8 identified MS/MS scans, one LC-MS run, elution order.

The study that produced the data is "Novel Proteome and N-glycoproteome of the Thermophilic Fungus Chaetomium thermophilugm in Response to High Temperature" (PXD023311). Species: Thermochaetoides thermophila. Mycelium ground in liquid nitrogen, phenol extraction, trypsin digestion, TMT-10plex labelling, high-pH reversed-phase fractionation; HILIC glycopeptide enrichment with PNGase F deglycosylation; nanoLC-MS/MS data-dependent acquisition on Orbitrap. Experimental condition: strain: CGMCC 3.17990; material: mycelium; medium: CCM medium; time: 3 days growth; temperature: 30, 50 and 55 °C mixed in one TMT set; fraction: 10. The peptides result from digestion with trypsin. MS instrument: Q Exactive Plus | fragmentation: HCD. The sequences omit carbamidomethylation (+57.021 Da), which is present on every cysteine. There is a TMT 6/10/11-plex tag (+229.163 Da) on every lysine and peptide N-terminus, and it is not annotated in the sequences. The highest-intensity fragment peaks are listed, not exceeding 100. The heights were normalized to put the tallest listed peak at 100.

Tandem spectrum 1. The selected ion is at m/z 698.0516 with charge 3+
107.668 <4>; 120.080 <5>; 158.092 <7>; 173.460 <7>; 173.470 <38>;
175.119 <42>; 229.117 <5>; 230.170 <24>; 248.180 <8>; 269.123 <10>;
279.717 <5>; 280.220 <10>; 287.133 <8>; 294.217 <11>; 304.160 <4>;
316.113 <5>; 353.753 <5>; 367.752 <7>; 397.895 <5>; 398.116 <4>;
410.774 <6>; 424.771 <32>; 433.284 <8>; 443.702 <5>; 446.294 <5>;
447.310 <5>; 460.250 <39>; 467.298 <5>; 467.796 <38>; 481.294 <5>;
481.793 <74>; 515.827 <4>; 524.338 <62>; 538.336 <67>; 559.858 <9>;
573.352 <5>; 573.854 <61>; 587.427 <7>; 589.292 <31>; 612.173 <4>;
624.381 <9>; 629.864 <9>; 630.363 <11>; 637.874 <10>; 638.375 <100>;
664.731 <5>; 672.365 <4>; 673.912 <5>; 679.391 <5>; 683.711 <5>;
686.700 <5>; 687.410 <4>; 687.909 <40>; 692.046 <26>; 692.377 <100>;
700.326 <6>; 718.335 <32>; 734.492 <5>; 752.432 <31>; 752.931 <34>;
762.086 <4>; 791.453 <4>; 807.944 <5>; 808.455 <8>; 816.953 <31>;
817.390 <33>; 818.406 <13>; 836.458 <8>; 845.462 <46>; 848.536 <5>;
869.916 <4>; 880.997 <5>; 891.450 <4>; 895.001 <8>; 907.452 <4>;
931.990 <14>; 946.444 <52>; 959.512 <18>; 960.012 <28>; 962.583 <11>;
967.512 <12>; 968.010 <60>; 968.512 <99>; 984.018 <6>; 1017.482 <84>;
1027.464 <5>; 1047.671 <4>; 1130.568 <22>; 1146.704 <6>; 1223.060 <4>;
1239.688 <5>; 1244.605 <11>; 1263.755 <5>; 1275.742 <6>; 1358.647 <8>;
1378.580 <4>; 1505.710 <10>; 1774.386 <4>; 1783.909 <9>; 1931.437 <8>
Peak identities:
y1 +R 175.12
y2 +E 304.16
y4 +GV 460.25
y5 +E 589.29
y6 +E 718.34
y8 +EV 946.44
y9 +A 1017.48
y10 +L 1130.57
y11 +N 1244.61
y12 +N 1358.65
y13 +F 1505.71
b1 +K 587.43
b1++ 294.22
b2 +F 734.49
b2++ 367.75
b3 +N 848.54
b3++ 424.77
b4 +N 962.58
b4++ 481.79
b5++ +L 538.34
b6 +A 1146.70
b6++ 573.85
b7 +E 1275.74
b7++ 638.38
b8++ +V 687.91
b9++ +E 752.43
b10++ +E 816.95
b11++ +G 845.46
b12++ +V 895.00
b13++ +E 959.51
y1-NH3 158.09
y2-NH3 287.13
y6-H2O 700.33
b7-NH3++ 629.86
b8-NH3++ 679.39
b10-H2O++ 807.94
b11-H2O++ 836.46
precursor-H2O+++ 692.05
precursor-NH3+++ 692.38
internal-EV 229.12
internal-EEG 316.11
Imm-F 120.08
intact tag 230.17
b7-NH3++ isotope 630.36
b9++ isotope 752.93
b13++ isotope 960.01
Rank 1: KFNNLAEVEEGVER [99%]
Monoisotopic mass: 2091.1366 Da | Mass error: -1.7 ppm | Intensity explained: 66% | Backbone bonds with an ion: 13 of 13 | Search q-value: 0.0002 | Protein match: Uricase (CTHT_0071370, G0SFM4) | Protein positions: 190-203 | Taxon: Chaetomium thermophilum

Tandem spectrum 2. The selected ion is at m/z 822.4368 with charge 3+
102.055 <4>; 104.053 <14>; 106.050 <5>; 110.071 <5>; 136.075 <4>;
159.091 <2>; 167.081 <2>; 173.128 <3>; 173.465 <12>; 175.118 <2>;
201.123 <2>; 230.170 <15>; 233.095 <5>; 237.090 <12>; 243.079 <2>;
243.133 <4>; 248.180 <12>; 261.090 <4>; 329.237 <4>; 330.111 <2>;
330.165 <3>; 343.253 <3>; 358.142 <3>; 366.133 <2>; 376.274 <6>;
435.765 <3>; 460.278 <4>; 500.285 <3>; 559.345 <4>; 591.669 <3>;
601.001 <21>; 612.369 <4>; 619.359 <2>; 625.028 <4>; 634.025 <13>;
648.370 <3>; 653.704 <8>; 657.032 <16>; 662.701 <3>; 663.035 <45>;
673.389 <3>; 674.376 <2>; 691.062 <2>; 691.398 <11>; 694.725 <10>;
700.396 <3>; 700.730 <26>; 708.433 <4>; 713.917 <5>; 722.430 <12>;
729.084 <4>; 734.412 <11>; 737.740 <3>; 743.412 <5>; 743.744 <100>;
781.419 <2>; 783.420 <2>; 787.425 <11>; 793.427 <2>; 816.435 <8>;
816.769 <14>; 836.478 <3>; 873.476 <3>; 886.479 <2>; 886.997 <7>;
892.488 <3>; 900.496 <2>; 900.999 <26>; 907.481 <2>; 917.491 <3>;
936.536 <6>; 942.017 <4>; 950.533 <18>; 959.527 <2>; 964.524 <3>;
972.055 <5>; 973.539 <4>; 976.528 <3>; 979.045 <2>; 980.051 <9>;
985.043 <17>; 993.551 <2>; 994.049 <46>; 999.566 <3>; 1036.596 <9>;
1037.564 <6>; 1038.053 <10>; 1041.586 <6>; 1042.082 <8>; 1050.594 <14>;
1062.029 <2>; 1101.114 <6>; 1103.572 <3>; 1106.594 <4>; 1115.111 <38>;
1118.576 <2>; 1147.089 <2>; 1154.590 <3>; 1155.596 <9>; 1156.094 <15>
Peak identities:
y1 +S 106.05
y2 +M 237.09
y3 +E 366.13
y16++ 1062.03
b1 +I 343.25
b5++ 435.77
b6 +E 999.57
b6++ 500.29
b8++ +SK 722.43
b10++ +PM 836.48
b11++ +E 901.00
b12++ +V 950.53
b13++ +S 994.05
b14++ +I 1050.59
b15++ +E 1115.11
b8-NH3++ 713.92
b11-NH3++ 892.49
b12-NH3++ 942.02
b13-H2O++ 985.04
b14-H2O++ 1041.59
b14-NH3++ 1042.08
b15-NH3++ 1106.59
precursor-H2O+++ 816.44
precursor-NH3+++ 816.77
internal-SIE 330.17
internal-PME 358.14
internal-SKPM 673.39
Imm-E 102.06
Imm-M 104.05
intact tag 230.17
Rank 1: IIREEESKPMEVSIEMS [99%]
Monoisotopic mass: 2464.2959 Da | Mass error: -3.0 ppm | Intensity explained: 36% | Backbone bonds with an ion: 11 of 16 | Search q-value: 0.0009 | Protein match: Uncharacterized protein (CTHT_0052720, G0SDR5) | Protein positions: 307-323 | Taxon: Chaetomium thermophilum

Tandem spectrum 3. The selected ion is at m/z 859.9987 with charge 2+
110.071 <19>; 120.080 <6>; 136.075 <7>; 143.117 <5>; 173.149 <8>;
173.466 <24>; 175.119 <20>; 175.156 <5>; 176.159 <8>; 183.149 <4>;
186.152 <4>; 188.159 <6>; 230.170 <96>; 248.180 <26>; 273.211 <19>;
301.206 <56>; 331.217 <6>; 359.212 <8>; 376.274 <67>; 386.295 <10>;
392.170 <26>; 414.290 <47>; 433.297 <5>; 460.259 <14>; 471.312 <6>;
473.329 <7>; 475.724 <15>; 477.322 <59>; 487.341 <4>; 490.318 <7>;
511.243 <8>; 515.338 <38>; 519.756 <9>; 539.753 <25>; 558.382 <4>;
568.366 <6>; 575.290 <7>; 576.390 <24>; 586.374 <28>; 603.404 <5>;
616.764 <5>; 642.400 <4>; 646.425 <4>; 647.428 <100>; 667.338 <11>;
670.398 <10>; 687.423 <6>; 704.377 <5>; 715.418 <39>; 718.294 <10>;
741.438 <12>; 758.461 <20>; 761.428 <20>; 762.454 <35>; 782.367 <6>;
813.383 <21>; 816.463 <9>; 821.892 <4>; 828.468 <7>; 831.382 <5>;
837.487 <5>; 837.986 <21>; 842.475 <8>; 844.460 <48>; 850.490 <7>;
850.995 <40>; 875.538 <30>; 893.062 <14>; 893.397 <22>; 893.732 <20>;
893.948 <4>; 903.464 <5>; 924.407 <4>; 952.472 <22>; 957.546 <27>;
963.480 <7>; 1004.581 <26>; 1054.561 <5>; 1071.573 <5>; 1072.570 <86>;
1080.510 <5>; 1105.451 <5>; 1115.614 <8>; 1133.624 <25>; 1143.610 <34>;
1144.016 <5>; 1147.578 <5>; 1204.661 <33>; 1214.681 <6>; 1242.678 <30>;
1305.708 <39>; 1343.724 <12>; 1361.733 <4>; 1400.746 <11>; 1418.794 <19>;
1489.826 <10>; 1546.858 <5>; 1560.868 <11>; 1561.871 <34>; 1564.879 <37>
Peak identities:
y1 +K 376.27
y2 +T 477.32
y3 +V 576.39
y4 +A 647.43
y5 +D 762.45
y6 +L 875.54
y7 +E 1004.58
y8 +E 1133.62
y9 +A 1204.66
y10 +T 1305.71
y11 +L 1418.79
b1 +A 301.21
b2 +L 414.29
b3 +T 515.34
b4 +A 586.37
b5 +E 715.42
b6 +E 844.46
b7 +L 957.55
b8 +D 1072.57
b9 +A 1143.61
b10 +V 1242.68
b11 +T 1343.72
y3-H2O 558.38
y8-H2O 1115.61
b4-H2O 568.37
b8-H2O 1054.56
a1 273.21
a2 386.30
a3 487.34
a5 687.42
a6 816.46
a10 1214.68
precursor-H2O++ 851.00
intact tag 230.17
Rank 1: ALTAEELDAVTK [99%]
Monoisotopic mass: 1717.9868 Da | Mass error: -2.3 ppm | Intensity explained: 61% | Backbone bonds with an ion: 11 of 11 | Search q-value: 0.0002 | Protein match: Putative dynein intermediate chain protein (CTHT_0056990, G0SCF1) | Protein positions: 213-224 | Taxon: Chaetomium thermophilum

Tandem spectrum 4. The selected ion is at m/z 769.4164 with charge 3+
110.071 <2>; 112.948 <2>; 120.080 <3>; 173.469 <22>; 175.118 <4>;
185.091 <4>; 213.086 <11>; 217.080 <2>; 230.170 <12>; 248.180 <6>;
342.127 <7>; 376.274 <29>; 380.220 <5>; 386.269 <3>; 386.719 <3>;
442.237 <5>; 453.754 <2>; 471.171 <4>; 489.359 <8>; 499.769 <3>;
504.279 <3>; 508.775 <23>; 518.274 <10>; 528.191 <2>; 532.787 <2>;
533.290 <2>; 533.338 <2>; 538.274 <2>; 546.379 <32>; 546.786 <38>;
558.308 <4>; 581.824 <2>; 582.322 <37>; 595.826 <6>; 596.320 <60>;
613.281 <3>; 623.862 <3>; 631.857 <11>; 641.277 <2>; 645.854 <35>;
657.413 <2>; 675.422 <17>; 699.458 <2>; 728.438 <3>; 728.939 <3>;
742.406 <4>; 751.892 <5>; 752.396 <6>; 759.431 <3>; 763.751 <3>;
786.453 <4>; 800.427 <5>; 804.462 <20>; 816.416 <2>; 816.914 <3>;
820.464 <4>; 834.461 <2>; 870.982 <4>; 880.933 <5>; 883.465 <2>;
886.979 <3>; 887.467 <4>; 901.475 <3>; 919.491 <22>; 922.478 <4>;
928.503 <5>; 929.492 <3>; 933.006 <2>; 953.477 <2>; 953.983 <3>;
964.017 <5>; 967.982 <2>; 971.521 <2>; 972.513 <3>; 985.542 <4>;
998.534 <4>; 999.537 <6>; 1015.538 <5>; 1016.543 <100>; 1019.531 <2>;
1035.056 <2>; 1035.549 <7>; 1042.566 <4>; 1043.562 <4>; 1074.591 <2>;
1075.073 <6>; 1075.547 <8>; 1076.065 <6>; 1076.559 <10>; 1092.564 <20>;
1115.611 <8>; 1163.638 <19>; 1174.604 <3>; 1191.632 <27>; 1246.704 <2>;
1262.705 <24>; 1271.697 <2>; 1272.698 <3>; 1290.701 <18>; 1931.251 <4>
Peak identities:
y1 +K 376.27
y2 +L 489.36
y3 +G 546.38
y4 +E 675.42
y5 +E 804.46
y6 +D 919.49
y7 +P 1016.54
y7++ 508.78
y8 +V 1115.61
y8++ 558.31
y10 +GV 1271.70
b1 +R 386.27
b2 +F 533.34
b4 +PE 759.43
b4++ 380.22
b5++ +F 453.75
b6 +E 1035.55
b6++ 518.27
b7 +G 1092.56
b7++ 546.79
b8 +V 1191.63
b8++ 596.32
b9 +V 1290.70
b9++ 645.85
b11++ +PD 751.89
b12++ +E 816.42
b13++ +E 880.93
y4-H2O 657.41
y5-H2O 786.45
y6-H2O 901.48
y7-H2O 998.53
y7-H2O++ 499.77
b4-NH3 742.41
b7-NH3 1075.55
b7-NH3++ 538.27
b8-NH3 1174.60
b9-H2O 1272.70
a8 1163.64
a9 1262.71
internal-PD-CO 185.09
internal-PD 213.09
internal-PDE 342.13
internal-PDEE 471.17
internal-PDEEG 528.19
internal-PDEEGL 641.28
Imm-F 120.08
intact tag 230.17
b11++ isotope 752.40
b12++ isotope 816.91
b7-NH3 isotope 1076.56
Rank 1: RFPEFEGVVPDEEGLK [99%]
Monoisotopic mass: 2305.2360 Da | Mass error: -3.7 ppm | Intensity explained: 74% | Backbone bonds with an ion: 14 of 15 | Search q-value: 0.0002 | Protein match: Cinnamyl-alcohol dehydrogenase-like protein (CTHT_0001570, G0RZ36) | Protein positions: 291-306 | Taxon: Chaetomium thermophilum

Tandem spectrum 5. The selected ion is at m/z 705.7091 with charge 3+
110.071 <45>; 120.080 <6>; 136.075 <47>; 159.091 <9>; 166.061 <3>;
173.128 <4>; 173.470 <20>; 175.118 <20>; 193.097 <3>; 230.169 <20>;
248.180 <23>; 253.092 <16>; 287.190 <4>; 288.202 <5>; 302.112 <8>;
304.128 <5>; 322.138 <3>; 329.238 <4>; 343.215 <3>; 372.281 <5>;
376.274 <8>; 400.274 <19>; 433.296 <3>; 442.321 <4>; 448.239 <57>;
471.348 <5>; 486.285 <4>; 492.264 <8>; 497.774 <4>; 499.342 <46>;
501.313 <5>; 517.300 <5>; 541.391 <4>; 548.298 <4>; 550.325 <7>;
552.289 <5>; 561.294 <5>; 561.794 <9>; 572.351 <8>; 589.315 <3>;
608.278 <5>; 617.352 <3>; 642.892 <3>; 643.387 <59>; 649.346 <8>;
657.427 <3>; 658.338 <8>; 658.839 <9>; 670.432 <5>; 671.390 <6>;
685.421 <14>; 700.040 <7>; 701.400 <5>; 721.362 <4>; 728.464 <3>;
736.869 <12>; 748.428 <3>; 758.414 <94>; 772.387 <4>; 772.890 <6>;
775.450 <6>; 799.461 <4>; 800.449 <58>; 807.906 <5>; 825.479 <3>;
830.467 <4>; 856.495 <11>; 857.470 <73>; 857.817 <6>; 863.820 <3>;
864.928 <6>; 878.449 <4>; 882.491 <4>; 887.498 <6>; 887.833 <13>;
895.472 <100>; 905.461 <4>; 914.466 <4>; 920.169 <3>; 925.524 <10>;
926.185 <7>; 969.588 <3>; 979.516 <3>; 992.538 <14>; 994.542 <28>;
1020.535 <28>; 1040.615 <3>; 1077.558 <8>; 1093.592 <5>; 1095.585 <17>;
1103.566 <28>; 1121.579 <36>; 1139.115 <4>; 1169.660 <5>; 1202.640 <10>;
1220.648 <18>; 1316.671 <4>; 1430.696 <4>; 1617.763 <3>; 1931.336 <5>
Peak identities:
y1 +R 175.12
y2 +L 288.20
y4 +NV 501.31
y5 +A 572.35
y6 +A 643.39
y7 +D 758.41
y8 +H 895.47
y8++ 448.24
y9 +V 994.54
y9++ 497.77
y10 +T 1095.59
y10++ 548.30
y12++ +GY 658.34
y13 +D 1430.70
b1 +G 287.19
b2 +L 400.27
b3 +V 499.34
b4 +W 685.42
b5 +D 800.45
b6 +G 857.47
b7 +Y 1020.54
b8 +T 1121.58
b9 +V 1220.65
b11++ +HD 736.87
b12++ +A 772.39
b13++ +A 807.91
b14++ +N 864.93
b15++ +V 914.47
y8-NH3 878.45
b8-H2O 1103.57
b9-H2O 1202.64
b15-H2O++ 905.46
a2 372.28
a3 471.35
a4 657.43
a7 992.54
a8 1093.59
precursor-NH3+++ 700.04
internal-HD 253.09
internal-WD 302.11
internal-GYT-H2O 304.13
internal-GYT 322.14
Imm-H 110.07
Imm-Y 136.08
Imm-W 159.09
intact tag 230.17
y12++ isotope 658.84
b12++ isotope 772.89
Rank 1: GLVWDGYTVHDAANVLR [99%]
Monoisotopic mass: 2114.1112 Da | Mass error: -2.7 ppm | Intensity explained: 77% | Backbone bonds with an ion: 16 of 16 | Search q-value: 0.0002 | Protein match: Putative GTPase-activating protein (CTHT_0070910, G0SFI1) | Protein positions: 190-206 | Taxon: Chaetomium thermophilum

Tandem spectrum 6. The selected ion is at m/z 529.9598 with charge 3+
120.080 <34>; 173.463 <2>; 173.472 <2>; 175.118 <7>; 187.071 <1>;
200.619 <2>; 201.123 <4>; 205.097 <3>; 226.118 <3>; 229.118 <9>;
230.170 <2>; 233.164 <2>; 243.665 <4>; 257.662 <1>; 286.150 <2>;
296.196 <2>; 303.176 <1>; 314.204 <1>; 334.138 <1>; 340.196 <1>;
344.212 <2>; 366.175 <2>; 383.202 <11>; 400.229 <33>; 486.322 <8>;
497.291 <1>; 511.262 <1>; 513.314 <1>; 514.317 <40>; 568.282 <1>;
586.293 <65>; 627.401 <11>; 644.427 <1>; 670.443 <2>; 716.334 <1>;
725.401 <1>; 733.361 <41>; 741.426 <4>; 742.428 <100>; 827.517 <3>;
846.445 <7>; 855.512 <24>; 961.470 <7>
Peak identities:
y1 +R 175.12
y2 +Q 303.18
y3 +P 400.23
y3++ 200.62
y5 +GE 586.29
y6 +F 733.36
y7 +L 846.45
y8 +D 961.47
b1 +N 344.21
b3 +GI 514.32
b4 +L 627.40
b5 +D 742.43
b6 +L 855.51
y2-NH3 286.15
y3-NH3 383.20
y4-H2O 511.26
y5-H2O 568.28
y6-NH3 716.33
b3-NH3 497.29
b5-NH3 725.40
a3 486.32
a6 827.52
internal-GE 187.07
internal-LD-CO 201.12
internal-FG 205.10
internal-PQ 226.12
internal-LD 229.12
internal-FGE 334.14
Imm-F 120.08
intact tag 230.17
Rank 1: NGILDLFGEPQR [99%]
Monoisotopic mass: 1586.8619 Da | Mass error: -2.8 ppm | Intensity explained: 95% | Backbone bonds with an ion: 9 of 11 | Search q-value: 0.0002 | Protein match: Cholesterol oxidase (CTHT_0027980, G0S7F7) | Protein positions: 692-703 | Taxon: Chaetomium thermophilum

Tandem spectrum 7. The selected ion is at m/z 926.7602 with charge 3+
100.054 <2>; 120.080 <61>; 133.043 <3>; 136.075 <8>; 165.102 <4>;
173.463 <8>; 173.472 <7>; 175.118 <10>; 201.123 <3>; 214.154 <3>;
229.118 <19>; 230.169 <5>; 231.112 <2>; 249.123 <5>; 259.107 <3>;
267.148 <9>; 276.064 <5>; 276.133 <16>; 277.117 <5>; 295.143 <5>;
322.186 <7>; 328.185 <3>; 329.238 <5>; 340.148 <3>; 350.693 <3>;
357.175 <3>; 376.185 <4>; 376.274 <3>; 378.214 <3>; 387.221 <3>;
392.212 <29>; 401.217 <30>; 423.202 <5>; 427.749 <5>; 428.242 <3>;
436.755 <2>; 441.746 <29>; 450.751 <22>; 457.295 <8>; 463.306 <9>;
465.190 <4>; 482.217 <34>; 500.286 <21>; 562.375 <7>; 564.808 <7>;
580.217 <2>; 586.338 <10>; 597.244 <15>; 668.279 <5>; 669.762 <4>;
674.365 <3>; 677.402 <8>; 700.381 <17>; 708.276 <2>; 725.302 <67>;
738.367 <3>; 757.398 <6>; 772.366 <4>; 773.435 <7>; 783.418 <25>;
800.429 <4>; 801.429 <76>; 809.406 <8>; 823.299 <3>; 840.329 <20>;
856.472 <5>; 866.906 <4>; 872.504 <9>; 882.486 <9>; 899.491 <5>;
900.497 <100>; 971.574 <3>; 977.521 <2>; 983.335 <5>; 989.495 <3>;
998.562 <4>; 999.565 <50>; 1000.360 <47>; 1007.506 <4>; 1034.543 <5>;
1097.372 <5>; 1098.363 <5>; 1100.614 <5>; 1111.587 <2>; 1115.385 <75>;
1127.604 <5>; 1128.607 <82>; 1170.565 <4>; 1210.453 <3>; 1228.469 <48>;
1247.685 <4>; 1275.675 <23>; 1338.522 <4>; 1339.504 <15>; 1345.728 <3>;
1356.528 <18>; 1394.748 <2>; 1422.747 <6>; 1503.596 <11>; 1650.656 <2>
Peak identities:
y1 +R 175.12
y2 +F 322.19
y3 +C 482.22
y4 +D 597.24
y5 +A 668.28
y6 +G 725.30
y7 +D 840.33
y8 +C 1000.36
y9 +D 1115.39
y10 +L 1228.47
y11 +Q 1356.53
y12 +F 1503.60
y13 +F 1650.66
b1 +V 329.24
b2 +Q 457.30
b3 +E 586.34
b4 +N 700.38
b5 +T 801.43
b6 +V 900.50
b7 +V 999.57
b8 +E 1128.61
b9 +F 1275.68
b10 +F 1422.75
y3-NH3 465.19
y4-NH3 580.22
y6-NH3 708.28
y7-NH3 823.30
y8-NH3 983.34
y9-H2O 1097.37
y9-NH3 1098.36
y10-H2O 1210.45
y11-H2O 1338.52
y11-NH3 1339.50
y11-H2O++ 669.76
b5-H2O 783.42
b6-H2O 882.49
b8-NH3 1111.59
a5 773.44
a6 872.50
a7 971.57
a8 1100.61
a9 1247.69
a10 1394.75
internal-TV 201.12
internal-VE 229.12
internal-EF-CO 249.12
internal-EF-H2O 259.11
internal-FF-CO 267.15
internal-DC 276.06
internal-FQ 276.13
internal-EF 277.12
internal-FF 295.14
internal-VVE 328.19
internal-QLD 357.18
internal-VEF 376.19
internal-FFQ 423.20
Imm-F 120.08
Imm-C(cam) 133.04
intact tag 230.17
Rank 1: VQENTVVEFFQLDCDGADCFR [99%]
Monoisotopic mass: 2777.2628 Da | Mass error: -1.5 ppm | Intensity explained: 78% | Backbone bonds with an ion: 20 of 20 | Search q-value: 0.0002 | Protein match: Carboxylic ester hydrolase (CTHT_0019650, G0S349) | Protein positions: 284-304 | Taxon: Chaetomium thermophilum

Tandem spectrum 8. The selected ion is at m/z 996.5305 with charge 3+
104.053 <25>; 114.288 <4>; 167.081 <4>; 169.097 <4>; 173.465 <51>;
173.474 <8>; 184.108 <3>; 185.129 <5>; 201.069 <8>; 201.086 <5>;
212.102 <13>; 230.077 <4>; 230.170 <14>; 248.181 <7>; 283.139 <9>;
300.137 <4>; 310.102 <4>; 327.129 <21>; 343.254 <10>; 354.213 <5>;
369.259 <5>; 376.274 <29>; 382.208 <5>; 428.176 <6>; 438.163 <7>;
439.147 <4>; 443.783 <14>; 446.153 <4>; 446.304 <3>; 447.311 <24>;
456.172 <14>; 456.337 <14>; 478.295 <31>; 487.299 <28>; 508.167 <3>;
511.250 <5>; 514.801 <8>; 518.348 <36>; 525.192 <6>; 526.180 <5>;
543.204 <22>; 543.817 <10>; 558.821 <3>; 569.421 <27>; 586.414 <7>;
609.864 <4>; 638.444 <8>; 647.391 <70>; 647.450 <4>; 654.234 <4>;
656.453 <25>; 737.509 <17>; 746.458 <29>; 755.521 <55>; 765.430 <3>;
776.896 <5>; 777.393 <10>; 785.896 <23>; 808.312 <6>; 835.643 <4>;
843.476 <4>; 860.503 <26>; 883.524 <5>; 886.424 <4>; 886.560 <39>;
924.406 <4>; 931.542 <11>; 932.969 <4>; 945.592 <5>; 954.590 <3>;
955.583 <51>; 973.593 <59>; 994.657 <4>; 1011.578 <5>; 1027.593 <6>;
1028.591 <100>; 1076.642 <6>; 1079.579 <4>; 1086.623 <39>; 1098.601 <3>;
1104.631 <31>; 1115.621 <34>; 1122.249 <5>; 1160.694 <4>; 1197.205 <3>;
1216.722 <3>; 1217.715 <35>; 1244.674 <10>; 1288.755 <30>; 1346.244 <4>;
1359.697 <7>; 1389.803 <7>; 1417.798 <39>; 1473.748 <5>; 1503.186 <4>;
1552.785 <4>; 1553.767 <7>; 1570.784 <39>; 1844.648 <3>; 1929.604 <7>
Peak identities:
y1 +K 376.27
y2 +A 447.31
y3 +A 518.35
y4 +E 647.39
y5 +V 746.46
y6 +N 860.50
y7 +A 931.54
y8 +P 1028.59
y8++ 514.80
y9 +S 1115.62
y10 +E 1244.67
y11 +D 1359.70
y12 +N 1473.75
y13 +P 1570.78
y13++ 785.90
b1 +I 343.25
b2 +L 456.34
b3 +I 569.42
b4 +S 656.45
b5 +V 755.52
b6 +M 886.56
b7 +S 973.59
b8 +M 1104.63
b9 +L 1217.72
b10 +A 1288.76
b11 +E 1417.80
y6-NH3 843.48
y9-NH3 1098.60
y13-H2O 1552.79
y13-NH3 1553.77
y13-H2O++ 776.90
b4-H2O 638.44
b5-H2O 737.51
b7-H2O 955.58
b8-H2O 1086.62
a7 945.59
a8 1076.64
a11 1389.80
internal-PA 169.10
internal-PN-CO 184.11
internal-LA 185.13
internal-AE 201.09
internal-PN 212.10
internal-ND 230.08
internal-PAN 283.14
internal-PND 327.13
internal-PANV 382.21
internal-NDES 446.15
internal-EPND 456.17
internal-PANVE 511.25
internal-PNDES 543.20
Imm-M 104.05
intact tag 230.17
y13-H2O++ isotope 777.39
Rank 1: ILISVMSMLAEPNDESPANVEAAK [99%]
Monoisotopic mass: 2986.5761 Da | Mass error: -2.1 ppm | Intensity explained: 78% | Backbone bonds with an ion: 23 of 23 | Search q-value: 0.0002 | Protein match: E2 ubiquitin-conjugating enzyme (CTHT_0065240, G0SG68) | Protein positions: 114-137 | Taxon: Chaetomium thermophilum